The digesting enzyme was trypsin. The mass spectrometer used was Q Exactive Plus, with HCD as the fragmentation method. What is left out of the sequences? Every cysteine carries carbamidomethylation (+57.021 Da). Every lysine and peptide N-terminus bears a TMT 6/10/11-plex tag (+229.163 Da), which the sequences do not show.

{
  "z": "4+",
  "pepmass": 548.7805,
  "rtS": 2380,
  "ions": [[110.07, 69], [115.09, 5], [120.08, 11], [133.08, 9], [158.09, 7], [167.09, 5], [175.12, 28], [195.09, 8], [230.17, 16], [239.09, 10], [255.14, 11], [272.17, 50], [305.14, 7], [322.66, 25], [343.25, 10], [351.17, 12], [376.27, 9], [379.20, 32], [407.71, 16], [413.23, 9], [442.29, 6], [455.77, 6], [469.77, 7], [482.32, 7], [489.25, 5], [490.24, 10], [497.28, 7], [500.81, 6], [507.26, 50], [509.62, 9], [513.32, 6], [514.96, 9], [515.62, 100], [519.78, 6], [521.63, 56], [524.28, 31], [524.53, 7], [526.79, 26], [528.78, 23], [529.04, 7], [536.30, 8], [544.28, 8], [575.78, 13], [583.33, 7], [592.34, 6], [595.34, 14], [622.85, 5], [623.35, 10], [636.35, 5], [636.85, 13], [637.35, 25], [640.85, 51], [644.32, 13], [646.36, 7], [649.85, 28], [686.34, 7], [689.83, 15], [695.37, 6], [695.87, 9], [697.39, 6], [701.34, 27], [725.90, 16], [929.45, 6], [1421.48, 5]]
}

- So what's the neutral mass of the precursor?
  With 1.00728 as the proton mass, (m/z − 1.00728) × 4 = 2191.093 Da.

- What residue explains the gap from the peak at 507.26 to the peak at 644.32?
  The gap amounts to 137.06; the matching residue is histidine (H) at residue mass 137.06.

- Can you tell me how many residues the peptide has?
  Residues: 16.

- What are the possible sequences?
    LRPCS[Phospho]LNLDLGHQGFR, probability 99%

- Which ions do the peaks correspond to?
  {"110.07": "Imm-H", "640.85": "b(9)-H3PO4 2+", "507.26": "y(4)", "379.20": "y(3)", "524.28": "precursor-H3PO4 4+", "175.12": "y(1)", "701.34": "y(6)", "526.79": "b(7)-H3PO4 2+", "322.66": "y(5) 2+", "725.90": "b(11)-H3PO4 2+", "230.17": "tag ion", "407.71": "y(7) 2+", "689.83": "b(9) 2+", "644.32": "y(5)", "575.78": "b(7) 2+", "351.17": "y(6) 2+", "120.08": "Imm-F", "490.24": "y(4)-NH3", "343.25": "b(1)", "413.23": "b(5)-H3PO4 2+", "195.09": "int GH", "469.77": "b(6)-H3PO4 2+", "583.33": "b(8)-H3PO4 2+", "524.53": "precursor-H3PO4 4+ iso1", "482.32": "b(2)-NH3", "158.09": "y(1)-NH3", "697.39": "b(10)-H3PO4 2+", "929.45": "y(8)", "167.09": "int GH-CO", "489.25": "y(4)-H2O"}

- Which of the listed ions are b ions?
  b1, b7 and b9.

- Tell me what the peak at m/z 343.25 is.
  That peak, m/z 343.25, is b(1): the first residue (L), charge 1+.

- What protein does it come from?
  Rho GTPase-activating protein 31 (arhgap31, E9QGF9), residues 1088 to 1103.

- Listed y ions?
  y1, y3, y4, y5, y6, y7 and y8.